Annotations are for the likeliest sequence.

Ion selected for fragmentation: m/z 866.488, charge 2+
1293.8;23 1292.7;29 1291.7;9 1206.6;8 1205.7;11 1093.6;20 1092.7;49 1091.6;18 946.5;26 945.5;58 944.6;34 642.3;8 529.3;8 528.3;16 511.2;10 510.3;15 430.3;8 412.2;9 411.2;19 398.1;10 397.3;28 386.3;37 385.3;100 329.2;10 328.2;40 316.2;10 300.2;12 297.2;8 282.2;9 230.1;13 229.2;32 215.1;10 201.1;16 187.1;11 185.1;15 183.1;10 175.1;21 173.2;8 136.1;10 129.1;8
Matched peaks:
175.1 y(1) +R
385.3 y(3) +PI
944.6 y(8)
1091.6 y(9) +F
1291.7 y(11) +SI
229.2 b(2) +ID
328.2 b(3) +V
528.3 b(5) +IS
510.3 b(5)-H2O
201.1 a(2)
300.2 a(3)
136.1 imm Y
386.3 y(3) iso1
Interpretation: IDVISIFPAYLDPIR (near certain)
Modified residues: none
Elemental formula: C83H130N18O22
Monoisotopic mass: 1730.9607 Da
Matched intensity: 45%
Bond coverage: 8 of 14
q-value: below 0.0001
Protein's organism: Mycolicibacterium smegmatis
Measured neutral mass: 1730.961 Da

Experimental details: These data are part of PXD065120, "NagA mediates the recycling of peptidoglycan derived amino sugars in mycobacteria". Sampled organism(s): Mycolicibacterium smegmatis. Conditions of this sample: material: whole cells; medium: Middlebrook 7H9; time: mid-exponential phase (OD600 0.8); genotype: wild type. Protease: trypsin. Measured on Orbitrap Fusion. Fragments were measured at unit resolution, so match them within 0.5 m/z.